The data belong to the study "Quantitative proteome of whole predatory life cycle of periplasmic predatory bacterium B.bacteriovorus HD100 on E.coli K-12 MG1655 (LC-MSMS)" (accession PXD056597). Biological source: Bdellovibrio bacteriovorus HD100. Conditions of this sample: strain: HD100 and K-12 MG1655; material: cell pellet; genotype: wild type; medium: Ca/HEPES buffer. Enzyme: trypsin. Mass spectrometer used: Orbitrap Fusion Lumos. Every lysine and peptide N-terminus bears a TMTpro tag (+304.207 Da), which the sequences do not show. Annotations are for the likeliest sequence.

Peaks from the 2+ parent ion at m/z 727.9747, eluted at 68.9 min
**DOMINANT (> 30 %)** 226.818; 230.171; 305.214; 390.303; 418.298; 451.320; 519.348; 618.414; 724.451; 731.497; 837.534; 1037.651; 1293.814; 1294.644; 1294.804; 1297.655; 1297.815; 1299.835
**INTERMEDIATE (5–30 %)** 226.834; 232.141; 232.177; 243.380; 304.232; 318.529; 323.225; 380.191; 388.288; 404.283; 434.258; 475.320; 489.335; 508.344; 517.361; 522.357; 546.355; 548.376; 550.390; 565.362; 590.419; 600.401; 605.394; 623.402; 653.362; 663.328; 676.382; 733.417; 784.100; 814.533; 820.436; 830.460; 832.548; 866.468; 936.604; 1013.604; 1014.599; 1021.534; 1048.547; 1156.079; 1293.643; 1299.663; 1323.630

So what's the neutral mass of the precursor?
1453.935 Da, found by subtracting 1.00728 from the m/z and multiplying the difference by 2.

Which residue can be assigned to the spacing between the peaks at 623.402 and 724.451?
The separation is 101.049, consistent with threonine (T) at residue mass 101.048.

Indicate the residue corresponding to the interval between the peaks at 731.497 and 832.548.
Difference 101.051, in line with threonine (T) (residue mass 101.048).

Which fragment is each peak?
451.32 y1 +K | 522.36 y2 +A | 623.40 y3 +T | 724.45 y4 +T | 837.53 y5 +L | 936.60 y6 +V | 1037.65 y7 +T | 418.30 b1 +I | 519.35 b2 +T | 618.41 b3 +V | 731.50 b4 +L | 832.55 b5 +T | 605.39 y3-H2O | 600.40 b3-H2O | 814.53 b5-H2O | 390.30 a1 | 590.42 a3 | 305.21 tag ion

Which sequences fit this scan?
1. ITVLTTAK [0.99]

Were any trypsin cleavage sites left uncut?
No, none.

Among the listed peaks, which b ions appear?
b1, b2, b3, b4 and b5.

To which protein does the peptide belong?
Nucleoside diphosphate kinase (ndk, Q6MGU4), residues 39 to 46.

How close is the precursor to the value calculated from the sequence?
theoretical_mz=727.9755; error=-1.1 ppm.